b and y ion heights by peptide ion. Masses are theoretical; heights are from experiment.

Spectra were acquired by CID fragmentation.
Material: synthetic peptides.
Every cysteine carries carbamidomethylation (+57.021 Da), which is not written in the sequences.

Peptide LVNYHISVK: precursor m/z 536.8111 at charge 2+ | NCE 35
[213.1598,122] b2
[246.1812,28] y2
[292.1818,12] y5++
[327.2027,82] b3
[333.2133,101] y3
[373.7134,8] y6++
[414.2242,6] b7++
[430.7349,393] y7++
[446.2973,114] y4
[463.7584,43] b8++
[480.2691,211] y8++
[490.2660,33] b4
[583.3562,143] y5
[627.3250,105] b5
[740.4090,112] b6
[746.4196,208] y6
[827.4410,56] b7
[860.4625,999] y7
[926.5094,192] b8
[959.5309,44] y8

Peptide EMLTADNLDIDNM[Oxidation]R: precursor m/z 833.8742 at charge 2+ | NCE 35
[261.0904,37] b2
[322.1544,27] y2
[374.1744,80] b3
[436.1973,120] y3
[475.2221,186] b4
[546.2592,55] b5
[551.2242,999] y4
[561.2482,21] y9++
[596.7668,33] y10++
[647.2906,182] y11++
[661.2861,67] b6
[664.3083,376] y5
[703.8326,362] y12++
[769.3529,136] y13++
[775.3291,65] b7
[779.3352,785] y6
[888.4131,119] b8
[892.4193,215] y7
[1003.4401,168] b9
[1006.4622,259] y8
[1116.5242,207] b10
[1121.4891,425] y9
[1192.5262,287] y10
[1231.5511,60] b11
[1293.5740,255] y11
[1345.5940,31] b12
[1406.6581,35] y12
[1492.6294,28] b13
[1537.6985,9] y13

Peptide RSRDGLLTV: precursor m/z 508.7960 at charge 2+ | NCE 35
[219.1339,205] y2
[244.1404,67] b2
[258.1379,999] b4++
[286.6486,72] b5++
[332.2180,36] y3
[343.1906,124] b6++
[387.2294,6] y7++
[399.7327,401] b7++
[430.7455,1] y8++
[445.3021,4] y4
[450.2565,304] b8++
[515.2685,144] b4
[572.2899,12] b5
[617.3505,4] y6
[685.3740,12] b6
[773.4516,23] y7
[798.4581,17] b7
[860.4836,84] y8
[899.5057,6] b8

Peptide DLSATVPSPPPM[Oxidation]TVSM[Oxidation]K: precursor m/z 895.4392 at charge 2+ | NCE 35
[294.1482,2] y2
[316.1503,3] b3
[381.1802,23] y3
[387.1874,4] b4
[480.2487,12] y4
[488.2351,16] b5
[510.2487,6] y9++
[553.7646,1] y10++
[581.2963,3] y5
[587.3035,128] b6
[602.2910,43] y11++
[651.8253,16] y12++
[684.3563,2] b7
[702.3491,8] y13++
[728.3317,1] y6
[737.8677,12] y14++
[771.3883,22] b8
[781.3837,14] y15++
[825.3845,2] y7
[837.9257,2] y16++
[922.4373,8] y8
[965.4938,1] b10
[1019.4900,137] y9
[1106.5221,12] y10
[1203.5748,999] y11
[1209.5820,4] b12
[1302.6432,28] y12
[1310.6296,2] b13
[1403.6909,7] y13
[1409.6981,35] b14
[1474.7280,1] y14
[1496.7301,1] b15
[1643.7655,2] b16

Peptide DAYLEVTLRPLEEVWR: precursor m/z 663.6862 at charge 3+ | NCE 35
[187.0713,1] b2
[295.1583,7] y4++
[350.1347,85] b3
[359.6796,5] y5++
[361.1983,6] y2
[416.2216,3] y6++
[460.2667,12] y3
[463.2187,55] b4
[464.7480,217] y7++
[531.2849,999] b9++
[542.7985,186] y8++
[589.3093,19] y4
[592.2613,65] b5
[599.3406,170] y9++
[636.3533,27] b11++
[649.8644,223] y10++
[691.3297,51] b6
[699.3986,169] y11++
[700.8746,33] b12++
[718.3519,16] y5
[763.9199,331] y12++
[792.3774,39] b7
[814.9302,13] b14++
[820.4620,353] y13++
[831.4359,9] y6
[901.9936,221] y14++
[905.4615,32] b8
[907.9698,3] b15++
[928.4887,699] y7
[937.5121,6] y15++
[1061.5626,78] b9
[1084.5898,2] y8
[1197.6738,7] y9
[1271.6995,1] b11

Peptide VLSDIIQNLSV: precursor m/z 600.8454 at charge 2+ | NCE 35
[205.1183,384] y2
[213.1598,48] b2
[300.1918,49] b3
[318.2024,97] y3
[415.2187,187] b4
[432.2453,217] y4
[528.3028,890] b5
[560.3038,985] y5
[641.3868,829] b6
[673.3879,644] y6
[769.4454,426] b7
[786.4720,43] y7
[883.4883,201] b8
[901.4989,65] y8
[988.5309,39] y9
[996.5724,999] b9
[1083.6045,382] b10

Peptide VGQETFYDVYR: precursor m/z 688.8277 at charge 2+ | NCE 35
[285.1557,110] b3
[338.1823,248] y2
[358.1741,2] y5++
[414.1983,168] b4
[437.2507,214] y3
[482.2322,12] y7++
[515.2460,101] b5
[546.7535,9] y8++
[552.2776,449] y4
[610.7828,232] y9++
[639.2935,84] y10++
[662.3144,214] b6
[715.3409,995] y5
[825.3777,116] b7
[862.4094,976] y6
[940.4047,126] b8
[963.4570,999] y7
[1039.4731,140] b9
[1092.4996,574] y8
[1202.5364,85] b10
[1220.5582,22] y9
[1277.5797,96] y10

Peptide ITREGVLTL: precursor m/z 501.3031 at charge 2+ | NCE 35
[215.1390,187] b2
[233.1496,480] y2
[279.1557,1] b5++
[328.6899,64] b6++
[346.2336,150] y3
[371.2401,170] b3
[385.2320,39] b7++
[394.2372,2] y7++
[435.7558,482] b8++
[444.7611,36] y8++
[445.3021,23] y4
[500.2827,1] b4
[557.3042,34] b5
[631.3661,46] y6
[656.3726,499] b6
[769.4567,999] b7
[787.4672,103] y7
[870.5043,263] b8
[888.5149,53] y8

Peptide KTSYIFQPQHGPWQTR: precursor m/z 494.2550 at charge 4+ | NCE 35
[159.0946,2] b3++
[175.1190,4] y1
[202.6162,1] y3++
[230.1499,5] b2
[276.1666,130] y2
[294.4841,1] y7+++
[295.6559,3] y4++
[297.1683,25] b5++
[317.1819,4] b3
[337.1703,3] y8+++
[344.1823,2] y5++
[369.5212,183] y9+++
[370.7025,202] b6++
[404.2252,30] y3
[410.8804,1] b10+++
[412.2074,80] y10+++
[429.8875,9] b11+++
[434.7318,464] b7++
[441.2225,15] y7++
[461.2302,252] y11+++
[462.2385,37] b12+++
[480.2453,139] b4
[483.2582,17] b8++
[498.9249,1] y12+++
[505.2518,7] y8++
[524.2649,16] b13+++
[547.2875,6] b9++
[553.7781,999] y9++
[582.2900,12] y14+++
[590.3045,4] y4
[593.3293,370] b5
[600.6337,6] b15+++
[615.8170,21] b10++
[615.9725,21] y15+++
[617.8074,250] y10++
[644.3276,6] b11++
[687.3573,4] y5
[691.3416,185] y11++
[740.3978,108] b6
[744.3787,7] y6
[747.8837,5] y12++
[785.8937,1] b13++
[829.4153,1] y13++
[868.4564,31] b7
[881.4377,4] y7
[900.4468,1] b15++
[965.5091,1] b8
[1009.4962,1] y8

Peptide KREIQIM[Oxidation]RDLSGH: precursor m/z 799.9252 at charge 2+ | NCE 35
[285.2033,3] b2
[300.1302,2] y3
[413.2143,12] y4
[414.2459,5] b3
[416.1925,1] y7++
[458.2577,1] b7++
[527.3300,2] b4
[528.2413,5] y5
[536.3082,2] b8++
[536.7639,2] y9++
[593.8217,34] b9++
[650.3637,4] b10++
[655.3886,3] b5
[657.8271,2] y11++
[684.3423,6] y6
[693.8798,2] b11++
[722.3904,35] b12++
[735.8777,11] y12++
[768.4727,999] b6
[831.3777,1] y7
[915.5081,3] b7
[944.4619,1] y8
[1071.6091,3] b8
[1072.5204,2] y9
[1185.6045,3] y10
[1186.6361,11] b9
[1299.7202,1] b10
[1314.6471,5] y11
[1386.7522,1] b11
[1443.7737,5] b12
[1470.7482,1] y12

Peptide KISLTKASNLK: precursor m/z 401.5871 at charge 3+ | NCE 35
[147.1128,66] y1
[165.1128,1] b3++
[231.1396,4] y4++
[242.1863,32] b2
[260.1969,17] y2
[266.6581,100] y5++
[272.1787,2] b5++
[329.2183,3] b3
[330.7056,121] y6++
[336.2262,11] b6++
[371.7447,38] b7++
[374.2398,41] y3
[381.2294,101] y7++
[415.2607,22] b8++
[437.7715,52] y8++
[442.3024,63] b4
[461.2718,183] y4
[472.2822,79] b9++
[481.2875,737] y9++
[528.8242,96] b10++
[532.3090,476] y5
[537.8295,999] y10++
[543.3501,129] b5
[660.4039,60] y6
[671.4450,34] b6
[742.4822,3] b7
[761.4516,20] y7
[874.5356,7] y8
[943.5571,1] b9

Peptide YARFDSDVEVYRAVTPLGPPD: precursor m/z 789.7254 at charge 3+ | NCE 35
[231.0975,6] y2
[235.1077,1] b2
[327.1557,1] b5++
[328.1503,46] y3
[385.1718,34] y4
[391.2088,1] b3
[428.1852,1] b7++
[477.7194,1] b8++
[498.2558,4] y5
[538.2772,2] b4
[542.2407,4] b9++
[591.7749,8] b10++
[593.3168,2] y11++
[595.3086,327] y6
[653.3042,5] b5
[673.3066,16] b11++
[696.3563,380] y7
[707.3723,5] y13++
[740.3362,8] b6
[751.3572,69] b12++
[795.4247,1] y8
[814.4199,4] y15++
[836.4099,999] b14++
[855.3632,5] b7
[866.4618,25] y9
[886.9338,497] b15++
[915.4494,2] y17++
[935.4601,5] b16++
[954.4316,5] b8
[992.0021,234] b17++
[1020.5129,297] b18++
[1022.5629,14] y10
[1067.0342,4] y19++
[1069.0393,32] b19++
[1083.4741,3] b9
[1102.5527,1] y20++
[1117.5657,1] b20++
[1182.5426,4] b10
[1185.6262,6] y11
[1284.6947,1] y12
[1345.6060,2] b11